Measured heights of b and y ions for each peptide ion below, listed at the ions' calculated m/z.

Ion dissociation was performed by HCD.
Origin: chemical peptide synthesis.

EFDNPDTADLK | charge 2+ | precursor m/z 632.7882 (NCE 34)
759.388/100[y7]  260.197/59[y2]  547.309/34[y5]  147.113/33[y1]
375.224/22[y3]  988.458/21[y9]  662.336/19[y6]  446.261/18[y4]
873.431/13[y8]  380.198/10[y7++]  277.118/4[b2]  392.145/4[b3]

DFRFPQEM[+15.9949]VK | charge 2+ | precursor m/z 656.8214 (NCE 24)
599.308/100[y9++]  147.113/17[y1]  534.234/16[b8++]  1166.530/14[b9]
246.181/9[y2]  920.426/9[b7]  1067.462/9[b8]  419.204/8[b3]
566.272/7[b4]  894.439/6[y7]  460.717/5[b7++]  747.371/5[y6]
791.383/5[b6]  583.769/4[b9++]  393.217/3[y3]  522.259/3[y4]
525.774/2[y8++]

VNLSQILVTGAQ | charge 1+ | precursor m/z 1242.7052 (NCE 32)
655.377/100[b6]  768.461/45[b7]  542.293/42[b5]  327.203/40[b3]
867.530/31[b8]  214.119/21[b2]  376.183/11[y4]

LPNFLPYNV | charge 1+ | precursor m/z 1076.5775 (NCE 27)
585.340/100[b5]  492.245/91[y4]  472.255/78[b4]  605.329/17[y5]
959.499/8[b8]  845.456/7[b7]  963.493/7[y8]  232.129/6[y2]
325.187/4[b3]  682.392/4[b6]  752.398/3[y6]  211.144/2[b2]
395.193/2[y3]  866.441/2[y7]

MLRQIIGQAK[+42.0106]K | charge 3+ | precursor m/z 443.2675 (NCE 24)
573.336/100[y5]  642.376/68[b5]  542.335/19[y9++]  598.877/18[y10++]
388.255/16[y3]  686.420/16[y6]  529.292/15[b4]  321.691/14[b5++]
317.218/8[y2]  516.314/7[y4]  755.460/7[b6]  343.713/5[y6++]
265.149/4[b4++]  147.113/3[y1]  378.233/3[b6++]  812.481/3[b7]
245.132/2[b2]  287.171/2[y5++]  401.233/2[b3]